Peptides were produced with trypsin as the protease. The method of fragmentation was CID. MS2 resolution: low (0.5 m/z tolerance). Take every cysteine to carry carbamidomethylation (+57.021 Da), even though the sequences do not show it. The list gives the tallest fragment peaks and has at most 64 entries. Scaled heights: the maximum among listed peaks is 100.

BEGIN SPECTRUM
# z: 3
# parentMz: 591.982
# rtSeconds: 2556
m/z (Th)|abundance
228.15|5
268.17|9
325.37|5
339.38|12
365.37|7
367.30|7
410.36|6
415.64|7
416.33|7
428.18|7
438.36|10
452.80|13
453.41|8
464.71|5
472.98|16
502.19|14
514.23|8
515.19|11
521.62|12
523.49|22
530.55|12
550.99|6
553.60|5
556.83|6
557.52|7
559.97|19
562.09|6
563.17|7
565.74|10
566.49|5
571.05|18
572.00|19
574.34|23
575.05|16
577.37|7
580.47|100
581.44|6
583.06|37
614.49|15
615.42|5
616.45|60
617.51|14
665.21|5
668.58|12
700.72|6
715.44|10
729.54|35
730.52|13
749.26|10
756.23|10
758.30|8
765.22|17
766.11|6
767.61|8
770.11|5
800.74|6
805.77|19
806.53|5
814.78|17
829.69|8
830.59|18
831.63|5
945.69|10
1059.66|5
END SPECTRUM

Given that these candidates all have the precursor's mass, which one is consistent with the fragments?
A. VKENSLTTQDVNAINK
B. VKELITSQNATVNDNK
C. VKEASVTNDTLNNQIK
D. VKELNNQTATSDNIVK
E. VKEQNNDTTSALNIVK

C. Match counts for b and y ions: 5 for A, 5 for B, 20 for C, 5 for D and 4 for E.

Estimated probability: 99%
Assignments:
m/z 616.45: y5
m/z 729.54: y6
m/z 365.37: y6++
m/z 830.59: y7
m/z 945.69: y8
m/z 1059.66: y9
m/z 530.55: y9++
m/z 228.15: b2
m/z 614.49: b6
m/z 715.44: b7
m/z 472.98: b9++
m/z 523.49: b10++
m/z 814.78: b15++
m/z 765.22: y14-H2O++
m/z 339.38: b3-H2O
m/z 410.36: b4-H2O
m/z 571.05: b11-H2O++
m/z 615.42: b6 isotope
m/z 617.51: y5 isotope
m/z 730.52: y6 isotope
m/z 831.63: y7 isotope